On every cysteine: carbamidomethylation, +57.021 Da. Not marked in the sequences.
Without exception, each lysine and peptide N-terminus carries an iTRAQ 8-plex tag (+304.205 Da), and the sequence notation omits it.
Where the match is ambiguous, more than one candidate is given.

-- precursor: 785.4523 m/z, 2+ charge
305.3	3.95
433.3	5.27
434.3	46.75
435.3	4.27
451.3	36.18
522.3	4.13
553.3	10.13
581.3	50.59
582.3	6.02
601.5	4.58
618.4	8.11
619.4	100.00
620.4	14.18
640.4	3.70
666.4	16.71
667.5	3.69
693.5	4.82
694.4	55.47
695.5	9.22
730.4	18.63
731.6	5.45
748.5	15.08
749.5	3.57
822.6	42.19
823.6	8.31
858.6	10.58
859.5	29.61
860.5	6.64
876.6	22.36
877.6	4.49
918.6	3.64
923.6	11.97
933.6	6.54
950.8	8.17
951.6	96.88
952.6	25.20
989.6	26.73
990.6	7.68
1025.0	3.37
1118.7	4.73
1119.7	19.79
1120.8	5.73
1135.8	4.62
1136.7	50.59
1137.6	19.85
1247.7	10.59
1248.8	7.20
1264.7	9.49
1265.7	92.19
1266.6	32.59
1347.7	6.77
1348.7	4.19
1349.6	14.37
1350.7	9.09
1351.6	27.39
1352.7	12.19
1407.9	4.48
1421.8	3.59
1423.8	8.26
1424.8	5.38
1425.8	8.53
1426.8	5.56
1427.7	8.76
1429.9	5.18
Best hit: EFIQEPAK
Estimated confidence: near certain, 99%
Chemical formula: C58[13C]14H116N16[15N]2O20
Matched intensity: 72%
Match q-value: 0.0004
Neutral mass: 1568.890 Da
Order taken from the database: none
Peak annotations: [(451.3, "y1"), (522.3, "y2"), (619.4, "y3"), (748.5, "y4"), (876.6, "y5"), (989.6, "y6"), (1136.7, "y7"), (434.3, "b1"), (581.3, "b2"), (694.4, "b3"), (822.6, "b4"), (951.6, "b5"), (1119.7, "b7"), (433.3, "y1-18"), (601.5, "y3-18"), (730.4, "y4-18"), (858.6, "y5-18"), (859.5, "y5-17"), (1118.7, "y7-18"), (933.6, "b5-18"), (553.3, "a2"), (666.4, "a3"), (923.6, "a5"), (435.3, "b1 isotope"), (582.3, "b2 isotope"), (620.4, "y3 isotope"), (695.5, "b3 isotope"), (731.6, "y4-18 isotope"), (749.5, "y4 isotope"), (823.6, "b4 isotope"), (860.5, "y5-17 isotope"), (877.6, "y5 isotope"), (952.6, "b5 isotope"), (990.6, "y6 isotope"), (1120.8, "b7 isotope"), (1137.6, "y7 isotope")]

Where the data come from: The analysed material came from Rattus rattus. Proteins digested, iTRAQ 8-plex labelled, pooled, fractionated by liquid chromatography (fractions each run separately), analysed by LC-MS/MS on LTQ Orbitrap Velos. Experimental condition: material: INS-1E insulinoma cells; strain: INS-1E. Proteins were digested with trypsin. Note that the data were acquired on LTQ Orbitrap Velos with CID fragmentation. Low-resolution MS/MS; allow 0.5 m/z on fragment masses.